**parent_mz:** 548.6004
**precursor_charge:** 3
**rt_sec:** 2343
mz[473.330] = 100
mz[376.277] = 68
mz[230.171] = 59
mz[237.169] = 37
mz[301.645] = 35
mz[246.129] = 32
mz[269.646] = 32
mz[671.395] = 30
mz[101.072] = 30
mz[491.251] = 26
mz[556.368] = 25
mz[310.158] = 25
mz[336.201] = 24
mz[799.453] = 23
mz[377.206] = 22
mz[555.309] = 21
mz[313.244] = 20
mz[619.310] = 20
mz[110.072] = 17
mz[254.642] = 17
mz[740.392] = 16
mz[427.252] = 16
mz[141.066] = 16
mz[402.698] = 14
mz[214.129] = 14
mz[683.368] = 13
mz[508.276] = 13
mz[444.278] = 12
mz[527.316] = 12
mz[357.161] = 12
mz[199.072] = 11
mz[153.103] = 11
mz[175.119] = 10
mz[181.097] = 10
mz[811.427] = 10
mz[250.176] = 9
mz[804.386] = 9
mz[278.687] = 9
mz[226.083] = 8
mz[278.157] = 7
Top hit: [TMT6plex]-M[Oxidation]NQQGADT[Phospho]PK[TMT6plex]
ID confidence: confident
Other possibilities: nothing close
Modifications: a TMT 6/10/11-plex tag on the N-terminus, oxidation on M1, phosphorylation on T8 and a TMT 6/10/11-plex tag on K10
Chemical formula: C59[13C]8H113N16[15N]2O25PS
Theoretical neutral mass: 1642.7792 Da
Explained intensity: 62%
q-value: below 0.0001
Source protein: SEC14-like protein 2 (Sec14l2, Q99J08)
Residues: 394-403
Observed mass: 1642.779 Da
Residues whose order the peaks leave open: Q4-G5, A6-T8
Fragment ions:
376.277 → y1
473.330 → y2
237.169 → y2^2+
377.206 → b1
491.251 → b2
619.310 → b3
804.386 → b5
556.368 → y3-H3PO4
278.687 → y3-H3PO4^2+
671.395 → y4-H3PO4
336.201 → y4-H3PO4^2+
799.453 → y6-H3PO4
427.252 → b2-CH4SO
555.309 → b3-CH4SO
683.368 → b4-CH4SO
740.392 → b5-CH4SO
811.427 → b6-CH4SO
101.072 → immonium Q
230.171 → whole tag

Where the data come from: The biological source of the sample is Mus musculus. Experimental condition: method: TMT labelled, phosphopeptide enrichment, LC-MS/MS. Proteins were digested with trypsin. Spectra were acquired by HCD fragmentation.